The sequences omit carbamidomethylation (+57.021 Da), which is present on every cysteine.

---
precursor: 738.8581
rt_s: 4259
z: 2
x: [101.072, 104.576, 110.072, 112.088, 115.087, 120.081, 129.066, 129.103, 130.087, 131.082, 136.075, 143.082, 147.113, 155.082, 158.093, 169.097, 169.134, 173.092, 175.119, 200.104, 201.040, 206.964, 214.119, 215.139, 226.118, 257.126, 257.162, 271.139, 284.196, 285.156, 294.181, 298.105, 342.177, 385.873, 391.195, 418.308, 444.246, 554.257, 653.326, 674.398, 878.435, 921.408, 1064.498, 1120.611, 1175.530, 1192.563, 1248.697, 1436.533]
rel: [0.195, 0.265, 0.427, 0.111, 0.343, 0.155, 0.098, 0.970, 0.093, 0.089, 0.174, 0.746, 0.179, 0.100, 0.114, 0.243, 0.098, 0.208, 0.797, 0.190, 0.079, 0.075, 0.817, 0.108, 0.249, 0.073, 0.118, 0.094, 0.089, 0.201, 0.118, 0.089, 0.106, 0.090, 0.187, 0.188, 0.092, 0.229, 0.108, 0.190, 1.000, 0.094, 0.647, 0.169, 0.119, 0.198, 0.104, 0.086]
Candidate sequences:
  AAAAQGEPQVYTDR (99%)
Mass error: +0.8 ppm
Intensity explained: 60%
Bonds covered: 9 of 13
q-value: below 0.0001
Taxon: Bordetella bronchiseptica
Measured neutral mass: 1475.702 Da
Order not shown by the fragments: G6-E7, P8-Q9, T12-D13
What each peak is: 878.435 y7, 214.119 b3, 175.119 y1, 143.082 b2, 1064.498 y9, 115.087 a2, 226.118 internal-PQ, 554.257 y4, 285.156 b4, 1192.563 y10, 101.072 imm. Q, 200.104 internal-AQ, 391.195 y3, 136.075 imm. Y, 1175.530 y10-NH3, 257.162 a4, 158.093 y1-NH3, 112.088 imm. R-NH3, 653.326 y5, 342.177 internal-AAAQ, 271.139 internal-AAQ, 257.126 internal-AQG

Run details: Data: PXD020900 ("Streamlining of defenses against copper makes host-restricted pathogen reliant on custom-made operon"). The sample was obtained from Bordetella bronchiseptica. The sample: material: cells; medium: Stainer-Scholte medium. The proteins were cleaved with trypsin. The data come from Q Exactive.